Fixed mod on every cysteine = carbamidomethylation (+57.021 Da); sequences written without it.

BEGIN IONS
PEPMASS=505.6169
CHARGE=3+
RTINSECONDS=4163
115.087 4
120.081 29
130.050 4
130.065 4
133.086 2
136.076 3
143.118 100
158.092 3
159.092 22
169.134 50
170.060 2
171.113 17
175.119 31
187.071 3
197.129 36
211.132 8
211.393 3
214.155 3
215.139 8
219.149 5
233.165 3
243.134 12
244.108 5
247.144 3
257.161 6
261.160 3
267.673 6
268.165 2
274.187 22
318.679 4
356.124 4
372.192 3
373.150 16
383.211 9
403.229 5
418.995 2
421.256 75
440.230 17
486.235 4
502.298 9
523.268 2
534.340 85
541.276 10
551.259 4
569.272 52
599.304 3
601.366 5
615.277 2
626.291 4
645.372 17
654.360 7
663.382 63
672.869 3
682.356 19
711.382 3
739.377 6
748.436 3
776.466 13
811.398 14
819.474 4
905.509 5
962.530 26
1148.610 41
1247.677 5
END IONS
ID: GIPVWGEIELFVR
Estimated probability: 99%
Molecular formula: C73H111N17O18 | Theoretical neutral mass: 1513.8293 Da | Error: -0.3 ppm | Explained intensity: 88% | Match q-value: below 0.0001 | Source protein: UDP-N-acetylmuramoylalanine--D-glutamate ligase (murD, Q0K6M2) | Protein's organism: Cupriavidus necator | Precursor neutral mass: 1513.829 Da | Order taken from the database: G1-I2
Peaks accounted for: 120.081 is Imm-F; 143.118 is a2; 158.092 is y1-NH3; 159.092 is Imm-W; 169.134 is internal PV-CO; 171.113 is b2; 175.119 is y1; 187.071 is internal GE; 197.129 is internal PV; 211.132 is y3²⁺; 215.139 is internal EI-CO; 219.149 is internal FV-CO; 233.165 is internal LF-CO; 243.134 is internal EI; 244.108 is internal WG; 247.144 is internal FV; 257.161 is y2-NH3; 261.160 is internal LF; 267.673 is y4²⁺; 268.165 is b3; 274.187 is y2; 373.150 is internal WGE; 383.211 is internal PVW; 421.256 is y3; 440.230 is internal PVWG; 486.235 is internal WGEI; 534.340 is y4; 569.272 is internal PVWGE; 645.372 is y5-H2O; 663.382 is y5; 672.869 is y11²⁺; 682.356 is internal PVWGEI; 711.382 is a7; 739.377 is b7; 776.466 is y6; 905.509 is y7; 962.530 is y8; 1148.610 is y9; 1247.677 is y10
Probable co-eluting peptide: AALEDVVAFVVANAK [z=3] - 403.229 is y4; 502.298 is y5; 599.304 is b6; 601.366 is y6; 748.436 is y7; 819.474 is y8

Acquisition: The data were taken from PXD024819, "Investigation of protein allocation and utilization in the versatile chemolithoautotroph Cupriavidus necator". Organism: Cupriavidus necator H16. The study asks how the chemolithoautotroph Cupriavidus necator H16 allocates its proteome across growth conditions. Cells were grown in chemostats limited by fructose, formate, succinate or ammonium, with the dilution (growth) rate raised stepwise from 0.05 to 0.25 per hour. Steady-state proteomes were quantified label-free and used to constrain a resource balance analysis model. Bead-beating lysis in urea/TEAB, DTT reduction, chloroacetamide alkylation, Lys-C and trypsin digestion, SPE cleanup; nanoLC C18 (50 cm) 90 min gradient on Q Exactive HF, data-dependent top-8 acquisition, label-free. Experimental condition: strain: H16 (DSM 428); genome: GCA_000009285.2; material: whole cells; setting: chemostat steady state; medium: minimal medium, ammonium limitation (fructose carbon source); dilution rate: 0.20 per hour. Digested with trypsin. Fragmentation was carried out by HCD, with Q Exactive HF as the instrument.